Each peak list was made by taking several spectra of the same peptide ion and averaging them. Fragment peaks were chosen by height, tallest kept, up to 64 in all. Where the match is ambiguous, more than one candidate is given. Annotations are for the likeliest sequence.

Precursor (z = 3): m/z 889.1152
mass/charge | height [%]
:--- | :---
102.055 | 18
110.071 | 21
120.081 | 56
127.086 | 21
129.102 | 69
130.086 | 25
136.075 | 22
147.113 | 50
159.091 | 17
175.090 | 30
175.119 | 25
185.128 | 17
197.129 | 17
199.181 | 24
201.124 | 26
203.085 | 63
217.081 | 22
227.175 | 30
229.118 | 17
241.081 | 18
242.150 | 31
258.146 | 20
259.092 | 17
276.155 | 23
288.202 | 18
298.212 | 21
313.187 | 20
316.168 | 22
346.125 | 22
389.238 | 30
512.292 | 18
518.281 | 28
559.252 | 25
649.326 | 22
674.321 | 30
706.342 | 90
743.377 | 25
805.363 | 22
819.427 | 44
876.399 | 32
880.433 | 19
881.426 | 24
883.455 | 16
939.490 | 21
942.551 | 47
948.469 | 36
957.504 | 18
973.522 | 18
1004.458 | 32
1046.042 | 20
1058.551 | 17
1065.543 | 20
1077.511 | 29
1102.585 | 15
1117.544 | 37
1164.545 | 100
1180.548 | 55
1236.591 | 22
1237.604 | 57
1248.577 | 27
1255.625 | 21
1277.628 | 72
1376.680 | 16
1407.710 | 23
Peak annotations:
147.113,y1 +K
276.155,y2 +E
389.238,y3 +L
518.281,y4 +E
649.326,y5 +M
706.342,y6 +G
819.427,y7 +I
948.469,y8 +E
1077.511,y9 +E
1164.545,y10 +S
1277.628,y11 +I
203.085,b2 +AM
316.168,b3 +L
559.252,b5 +QD
743.377,b7 +IA
957.504,b9 +TL
1058.551,b10 +T
129.102,y1-H2O
130.086,y1-NH3
258.146,y2-H2O
939.490,b9-H2O
175.090,a2
185.128,internal-IA
201.124,internal-IS
217.081,internal-SE
229.118,internal-DI
241.081,internal-EE-H2O
242.150,internal-LQ
259.092,internal-EE
346.125,internal-SEE
102.055,E immonium
Candidate: AMLQDIATLTGGT(ox)VISEEIGMELEK (prob. 0.99)
PTMs: oxidation on T13
Protein match: Chaperonin GroEL (groEL, P0A6F5)
Residues: 287-311
Taxon: Escherichia coli
Order not fixed by the main ion series: A1-M2, Q4-D5, I6-A7, T8-L9, G11-V14

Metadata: Organism: Escherichia coli. The data were collected using HCD fragmentation.